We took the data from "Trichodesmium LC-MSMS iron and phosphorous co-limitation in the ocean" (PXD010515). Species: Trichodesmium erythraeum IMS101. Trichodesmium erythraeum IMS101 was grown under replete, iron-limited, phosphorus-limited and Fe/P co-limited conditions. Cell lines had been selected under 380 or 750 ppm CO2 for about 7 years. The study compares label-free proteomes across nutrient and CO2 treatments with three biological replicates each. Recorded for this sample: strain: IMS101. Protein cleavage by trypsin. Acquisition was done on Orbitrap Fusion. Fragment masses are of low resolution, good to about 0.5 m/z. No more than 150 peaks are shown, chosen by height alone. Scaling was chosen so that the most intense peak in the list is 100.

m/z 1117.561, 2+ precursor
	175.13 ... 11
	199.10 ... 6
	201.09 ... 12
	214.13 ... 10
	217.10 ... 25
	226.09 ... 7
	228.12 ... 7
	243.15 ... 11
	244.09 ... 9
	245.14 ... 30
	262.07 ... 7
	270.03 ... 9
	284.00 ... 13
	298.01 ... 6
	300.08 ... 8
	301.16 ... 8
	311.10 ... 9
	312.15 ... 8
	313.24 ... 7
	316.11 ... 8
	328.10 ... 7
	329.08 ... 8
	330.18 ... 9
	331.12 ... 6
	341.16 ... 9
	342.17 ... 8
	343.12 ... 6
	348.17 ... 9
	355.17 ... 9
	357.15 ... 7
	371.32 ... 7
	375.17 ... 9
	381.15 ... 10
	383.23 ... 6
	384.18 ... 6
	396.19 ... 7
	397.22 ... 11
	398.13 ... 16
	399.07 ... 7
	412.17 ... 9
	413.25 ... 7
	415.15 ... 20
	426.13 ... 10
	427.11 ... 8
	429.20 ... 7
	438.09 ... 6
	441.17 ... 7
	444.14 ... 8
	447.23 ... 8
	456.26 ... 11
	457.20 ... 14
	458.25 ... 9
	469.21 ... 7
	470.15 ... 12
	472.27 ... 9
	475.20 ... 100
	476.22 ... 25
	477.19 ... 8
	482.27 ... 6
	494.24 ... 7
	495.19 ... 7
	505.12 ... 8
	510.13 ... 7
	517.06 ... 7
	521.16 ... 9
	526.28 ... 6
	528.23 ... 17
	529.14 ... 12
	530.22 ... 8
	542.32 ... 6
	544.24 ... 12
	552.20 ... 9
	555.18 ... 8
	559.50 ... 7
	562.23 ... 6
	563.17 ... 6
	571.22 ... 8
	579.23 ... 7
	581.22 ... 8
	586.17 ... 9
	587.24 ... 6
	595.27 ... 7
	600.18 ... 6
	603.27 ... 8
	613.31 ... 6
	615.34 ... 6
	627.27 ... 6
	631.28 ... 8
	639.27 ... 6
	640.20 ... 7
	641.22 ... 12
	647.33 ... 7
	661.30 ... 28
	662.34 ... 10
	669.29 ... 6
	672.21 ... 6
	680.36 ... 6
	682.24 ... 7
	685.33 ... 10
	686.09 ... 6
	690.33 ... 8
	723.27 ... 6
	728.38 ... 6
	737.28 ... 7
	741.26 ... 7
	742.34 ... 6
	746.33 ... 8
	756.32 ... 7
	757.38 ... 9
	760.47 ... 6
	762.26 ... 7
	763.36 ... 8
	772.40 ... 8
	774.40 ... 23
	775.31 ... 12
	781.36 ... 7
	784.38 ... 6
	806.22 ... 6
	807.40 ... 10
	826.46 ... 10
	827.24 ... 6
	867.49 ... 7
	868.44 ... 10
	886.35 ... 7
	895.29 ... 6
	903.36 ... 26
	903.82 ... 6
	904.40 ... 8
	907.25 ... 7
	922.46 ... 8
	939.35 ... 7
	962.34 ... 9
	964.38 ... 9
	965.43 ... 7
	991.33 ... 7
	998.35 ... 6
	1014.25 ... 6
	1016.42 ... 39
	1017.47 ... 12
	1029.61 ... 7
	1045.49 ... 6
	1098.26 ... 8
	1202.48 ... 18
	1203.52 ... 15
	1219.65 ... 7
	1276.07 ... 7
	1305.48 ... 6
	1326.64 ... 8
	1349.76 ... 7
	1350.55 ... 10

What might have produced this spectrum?
MLINQGDIFWIELGEPSGSK
Confidence: 0.99
Alternative assignments: none found

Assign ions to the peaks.
* 217.10 = a2 or y2-17
* 245.14 = b2
* 330.18 = a3
* 444.14 = a4
* 457.20 = y5-18
* 472.27 = b4
* 475.20 = y5
* 476.22 = y5+i
* 600.18 = b5
* 639.27 = b6-18
* 640.20 = b6-17
* 661.30 = y7
* 662.34 = y7+i
* 756.32 = y8-18
* 772.40 = b7
* 774.40 = y8
* 775.31 = y8+i
* 867.49 = b8-18
* 868.44 = b8-17
* 886.35 = y9-17
* 903.36 = y9
* 1016.42 = y10
* 1017.47 = y10+i
* 1202.48 = y11
* 1203.52 = y11+i

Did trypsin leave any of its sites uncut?
No site was missed.

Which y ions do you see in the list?
y5, y7, y8, y9, y10 and y11.

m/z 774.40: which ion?
m/z 774.40 is assigned as y8, that is, the last 8 residues (LGEPSGSK), charge 1+.